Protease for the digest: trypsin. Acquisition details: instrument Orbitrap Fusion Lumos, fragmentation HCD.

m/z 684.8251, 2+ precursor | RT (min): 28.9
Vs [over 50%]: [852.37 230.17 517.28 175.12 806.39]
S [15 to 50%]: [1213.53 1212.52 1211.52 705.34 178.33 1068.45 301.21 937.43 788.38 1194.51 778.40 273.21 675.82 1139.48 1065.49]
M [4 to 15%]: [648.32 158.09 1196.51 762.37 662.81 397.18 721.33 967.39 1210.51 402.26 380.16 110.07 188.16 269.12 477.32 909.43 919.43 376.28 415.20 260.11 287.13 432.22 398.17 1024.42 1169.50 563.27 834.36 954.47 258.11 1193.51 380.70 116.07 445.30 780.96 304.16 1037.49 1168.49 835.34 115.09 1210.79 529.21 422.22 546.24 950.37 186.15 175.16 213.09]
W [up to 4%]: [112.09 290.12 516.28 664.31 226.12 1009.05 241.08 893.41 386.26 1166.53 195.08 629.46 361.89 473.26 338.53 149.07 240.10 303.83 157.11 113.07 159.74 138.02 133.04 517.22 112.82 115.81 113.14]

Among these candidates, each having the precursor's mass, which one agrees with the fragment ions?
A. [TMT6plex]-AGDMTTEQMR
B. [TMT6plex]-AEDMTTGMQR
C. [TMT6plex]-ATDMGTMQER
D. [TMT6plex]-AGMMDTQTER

Select C ([TMT6plex]-ATDMGTMQER). Per candidate, the matched b and y ions number 9 for A, 4 for B, 17 for C and 6 for D.

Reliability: 0.99
Identified fragments:
852.37 y7
230.17 tag ion
517.28 b3
175.12 y1
806.39 b6
705.34 b5
1068.45 y9
301.21 b1
937.43 b7
788.38 b6-H2O
778.40 a6
273.21 a1
675.82 precursor-H2O²⁺
1065.49 b8
648.32 b4
158.09 y1-NH3
721.33 y6
967.39 y8
402.26 b2
909.43 a7
919.43 b7-H2O
415.20 y3-NH3
260.11 internal MQ
287.13 y2-NH3
432.22 y3
563.27 y4
834.36 y7-H2O
258.11 internal QE
304.16 y2
1037.49 a8
835.34 y7-NH3
546.24 y4-NH3
950.37 y8-NH3
112.09 immonium R-NH3
290.12 internal MGT
664.31 y5
240.10 internal QE-H2O
157.11 y1-H2O